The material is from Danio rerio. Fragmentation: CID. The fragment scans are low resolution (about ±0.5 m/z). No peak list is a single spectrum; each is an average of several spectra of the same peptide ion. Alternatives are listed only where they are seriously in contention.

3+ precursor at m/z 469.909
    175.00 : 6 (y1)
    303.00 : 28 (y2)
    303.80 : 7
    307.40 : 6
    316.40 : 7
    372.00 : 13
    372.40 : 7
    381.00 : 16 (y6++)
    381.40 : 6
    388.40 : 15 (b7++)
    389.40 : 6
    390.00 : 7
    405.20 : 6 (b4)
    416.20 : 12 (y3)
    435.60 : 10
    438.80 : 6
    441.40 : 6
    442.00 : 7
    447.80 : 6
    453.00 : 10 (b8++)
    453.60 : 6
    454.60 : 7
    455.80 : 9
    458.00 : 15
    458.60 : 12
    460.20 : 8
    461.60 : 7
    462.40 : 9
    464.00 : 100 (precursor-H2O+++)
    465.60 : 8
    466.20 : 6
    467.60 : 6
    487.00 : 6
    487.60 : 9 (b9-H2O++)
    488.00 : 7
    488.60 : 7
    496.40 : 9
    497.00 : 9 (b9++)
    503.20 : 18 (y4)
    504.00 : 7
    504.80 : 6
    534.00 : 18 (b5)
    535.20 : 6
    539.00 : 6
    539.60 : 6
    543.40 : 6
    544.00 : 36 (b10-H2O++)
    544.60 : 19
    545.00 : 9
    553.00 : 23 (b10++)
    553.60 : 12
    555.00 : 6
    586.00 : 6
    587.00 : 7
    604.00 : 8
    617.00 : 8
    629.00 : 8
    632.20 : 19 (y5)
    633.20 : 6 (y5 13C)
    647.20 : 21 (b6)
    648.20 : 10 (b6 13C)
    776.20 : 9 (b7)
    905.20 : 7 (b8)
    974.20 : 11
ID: LSGFEIEESIQR - high, 99%
PTMs: none
Monoisotopic mass: 1406.7042 Da
Share of listed intensity explained: 52%
Bonds covered: 8 of 11
Order not shown by the fragments: L1-F4